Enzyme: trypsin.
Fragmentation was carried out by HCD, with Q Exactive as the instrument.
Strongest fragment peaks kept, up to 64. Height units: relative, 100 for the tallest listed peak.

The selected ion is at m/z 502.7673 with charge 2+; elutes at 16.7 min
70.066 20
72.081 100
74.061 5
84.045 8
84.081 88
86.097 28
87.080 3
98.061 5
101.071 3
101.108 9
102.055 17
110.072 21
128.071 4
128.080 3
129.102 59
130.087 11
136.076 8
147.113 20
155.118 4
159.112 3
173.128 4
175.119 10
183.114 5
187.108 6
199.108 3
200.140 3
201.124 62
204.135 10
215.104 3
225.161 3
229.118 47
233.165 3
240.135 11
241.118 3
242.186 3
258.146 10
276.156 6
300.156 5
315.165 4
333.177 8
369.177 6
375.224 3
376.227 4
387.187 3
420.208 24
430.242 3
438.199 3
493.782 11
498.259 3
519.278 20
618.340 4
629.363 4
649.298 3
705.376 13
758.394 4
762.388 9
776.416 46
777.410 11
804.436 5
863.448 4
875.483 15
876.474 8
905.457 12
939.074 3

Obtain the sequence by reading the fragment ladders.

Precursor neutral mass is 1003.520 Da (m/z 502.7673, charge state 2+).

y ladder from the C-terminus, baseline water + proton = 19.018:
y1 147.113: +128.095 = K
y2 204.135: +57.022 = G
y3 333.177: +129.042 = E
y4 420.208: +87.031 = S
y5 519.278: +99.070 = V
y6 618.340: +99.062 = V
y7 705.376: +87.036 = S
y8 776.416: +71.040 = A
y9 905.457: +129.041 = E
What remains between the final y ion and the whole peptide (MH+)? 99.07 = V

The b ions, taken from the N-terminus, build up from a proton (1.007):
b2 229.118: +228.111 = a gap that could be D + L/I, or E + V, or M + P
b3 300.156: +71.038 = A
b4 387.187: +87.031 = S

matched_peptide = VEASVVSEGK; calculated_mass = 1003.519 Da.

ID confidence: 0.99
Annotation: y1 +K (147.113); y2 +G (204.135); y3 +E (333.177); y4 +S (420.208); y5 +V (519.278); y6 +V (618.340); y7 +S (705.376); y8 +A (776.416); y9 +E (905.457); b2 +VE (229.118); b3 +A (300.156); b4 +S (387.187); y1-H2O (129.102); y1-NH3 (130.087); y2-NH3 (187.108); y3-H2O (315.165); b4-H2O (369.177); a2 (201.124); ASV-H2O internal (240.135); ASV internal (258.146); imm(V) (72.081); imm(E-H2O) (84.045); imm(K-NH3) (84.081); imm(K) (101.108); imm(E) (102.055)